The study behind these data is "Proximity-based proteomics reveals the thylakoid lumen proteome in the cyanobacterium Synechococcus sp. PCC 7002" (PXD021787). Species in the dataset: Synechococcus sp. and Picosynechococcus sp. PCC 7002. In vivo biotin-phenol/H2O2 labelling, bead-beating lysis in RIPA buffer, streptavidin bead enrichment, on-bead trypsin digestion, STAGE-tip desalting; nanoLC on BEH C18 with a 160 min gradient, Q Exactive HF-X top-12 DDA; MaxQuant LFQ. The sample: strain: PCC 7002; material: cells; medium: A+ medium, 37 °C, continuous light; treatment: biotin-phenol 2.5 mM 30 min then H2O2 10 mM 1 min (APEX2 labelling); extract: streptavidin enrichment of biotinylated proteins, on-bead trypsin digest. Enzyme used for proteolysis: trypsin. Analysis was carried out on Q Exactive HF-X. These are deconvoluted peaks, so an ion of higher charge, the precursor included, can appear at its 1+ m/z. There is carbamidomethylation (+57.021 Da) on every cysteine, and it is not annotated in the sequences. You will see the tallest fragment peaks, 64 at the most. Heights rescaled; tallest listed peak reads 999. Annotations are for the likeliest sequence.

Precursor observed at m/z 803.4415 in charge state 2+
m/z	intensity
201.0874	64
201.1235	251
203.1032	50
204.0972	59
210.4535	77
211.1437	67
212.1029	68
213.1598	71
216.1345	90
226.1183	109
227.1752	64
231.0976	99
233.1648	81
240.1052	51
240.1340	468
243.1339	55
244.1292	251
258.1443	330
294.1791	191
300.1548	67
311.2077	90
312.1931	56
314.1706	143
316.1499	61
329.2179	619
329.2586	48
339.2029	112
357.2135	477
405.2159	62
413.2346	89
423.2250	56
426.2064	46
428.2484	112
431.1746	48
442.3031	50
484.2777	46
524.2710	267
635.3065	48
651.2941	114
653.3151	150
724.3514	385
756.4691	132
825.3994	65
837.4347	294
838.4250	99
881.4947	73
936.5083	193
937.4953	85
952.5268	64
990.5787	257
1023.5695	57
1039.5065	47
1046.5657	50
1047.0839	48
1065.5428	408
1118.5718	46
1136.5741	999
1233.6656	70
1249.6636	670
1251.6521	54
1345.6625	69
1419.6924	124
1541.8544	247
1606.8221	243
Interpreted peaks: 294.1791 = y2 +FK, 423.2250 = y3 +E, 524.2710 = y4 +T, 653.3151 = y5 +E, 724.3514 = y6 +A, 837.4347 = y7 +I, 936.5083 = y8 +V, 1065.5428 = y9 +E, 1136.5741 = y10 +A, 1249.6636 = y11 +I, 201.1235 = b2 +LS, 258.1443 = b3 +G, 357.2135 = b4 +V, 405.2159 = y3-H2O, 635.3065 = y5-H2O, 1118.5718 = y10-H2O, 240.1340 = b3-H2O, 339.2029 = b4-H2O, 329.2179 = a4, 201.0874 = internal-AE, 203.1032 = internal-ET-CO, 213.1598 = internal-VI, 226.1183 = internal-SGV-H2O, 231.0976 = internal-ET, 244.1292 = internal-SGV, 300.1548 = internal-AEV, 314.1706 = internal-IAE, 431.1746 = internal-AETE
Peptide call: LSGVIAEVIAETEFK - 0.99
Matched intensity: 69%; Cleavages seen: 12 of 14; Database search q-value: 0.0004; Protein match: Probable cytosol aminopeptidase (pepA, B1XK83); Residues: 42-56; Order taken from the database: L1-S2, F14-K15